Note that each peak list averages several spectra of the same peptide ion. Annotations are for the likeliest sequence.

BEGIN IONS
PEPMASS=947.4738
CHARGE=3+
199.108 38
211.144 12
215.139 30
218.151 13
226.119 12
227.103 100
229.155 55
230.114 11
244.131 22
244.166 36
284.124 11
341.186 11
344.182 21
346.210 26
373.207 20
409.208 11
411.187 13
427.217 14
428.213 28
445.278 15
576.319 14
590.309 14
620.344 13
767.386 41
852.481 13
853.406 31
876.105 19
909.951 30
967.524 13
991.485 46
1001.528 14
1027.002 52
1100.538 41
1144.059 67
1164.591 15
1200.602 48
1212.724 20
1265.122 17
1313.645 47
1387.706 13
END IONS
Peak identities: 218.151 [y(2) +AK], 346.210 [y(4) +GA], 445.278 [y(5) +V], 576.319 [y(6) +M], 767.386 [y(15)^2+], 853.406 [y(17)^2+ +GD], 909.951 [y(18)^2+ +L], 991.485 [y(19)^2+ +Y], 1027.002 [y(20)^2+ +A], 1100.538 [y(21)^2+ +F], 1144.059 [y(22)^2+ +S], 1200.602 [y(23)^2+ +L], 1265.122 [y(24)^2+ +E], 1313.645 [y(25)^2+ +P], 876.105 [y(25)^3+], 215.139 [b(2) +TL], 199.108 [int PE-28], 211.144 [int LP], 227.103 [int PE], 427.217 [int PELS]
Suggested sequence: TLPELSFAYLGDARNNMGNSLMVGAAK, probability 0.99
Theoretical neutral mass: 2839.3997 Da
Intensity explained: 66%
Cleavages seen: 14 of 26

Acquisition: Origin (species): Escherichia coli. Fragmentation | HCD.